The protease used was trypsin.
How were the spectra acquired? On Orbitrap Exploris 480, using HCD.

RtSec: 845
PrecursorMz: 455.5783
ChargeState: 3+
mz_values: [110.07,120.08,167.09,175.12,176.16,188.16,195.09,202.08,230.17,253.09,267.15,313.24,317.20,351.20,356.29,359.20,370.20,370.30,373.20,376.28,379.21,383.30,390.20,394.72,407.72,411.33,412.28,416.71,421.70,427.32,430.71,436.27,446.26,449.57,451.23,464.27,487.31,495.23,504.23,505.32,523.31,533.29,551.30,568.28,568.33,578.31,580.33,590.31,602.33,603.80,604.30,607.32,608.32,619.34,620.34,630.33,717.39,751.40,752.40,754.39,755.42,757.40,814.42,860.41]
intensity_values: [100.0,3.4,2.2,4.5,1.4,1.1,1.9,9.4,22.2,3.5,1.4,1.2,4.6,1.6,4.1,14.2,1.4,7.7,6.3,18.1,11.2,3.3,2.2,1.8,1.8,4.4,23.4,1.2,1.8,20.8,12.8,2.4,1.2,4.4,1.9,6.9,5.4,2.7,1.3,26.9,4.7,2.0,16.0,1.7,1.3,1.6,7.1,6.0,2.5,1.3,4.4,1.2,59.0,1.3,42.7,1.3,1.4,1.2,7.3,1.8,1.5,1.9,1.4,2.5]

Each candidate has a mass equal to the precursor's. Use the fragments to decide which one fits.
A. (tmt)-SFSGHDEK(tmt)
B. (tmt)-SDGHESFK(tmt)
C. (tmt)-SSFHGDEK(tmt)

A. In terms of matched b and y ions, the counts are 16 for A, 4 for B and 11 for C.

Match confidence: 99%
Fragment ions: 110.07 (imm. H); 120.08 (imm. F); 167.09 (internal GH-CO); 195.09 (internal GH); 230.17 (whole tag); 253.09 (internal HD); 317.20 (b1); 370.20 (y4-H2O++); 373.20 (b5++); 376.28 (y1); 379.21 (y4++); 407.72 (y5++); 421.70 (b6-H2O++); 430.71 (b6++); 436.27 (a2); 446.26 (b2-H2O); 449.57 (precursor-H2O+++); 451.23 (y6++); 464.27 (b2); 487.31 (y2-H2O); 495.23 (b7++); 505.32 (y2); 523.31 (a3); 533.29 (b3-H2O); 551.30 (b3); 580.33 (a4); 590.31 (b4-H2O); 602.33 (y3-H2O); 608.32 (b4); 620.34 (y3); 757.40 (y4); 814.42 (y5); 860.41 (b6)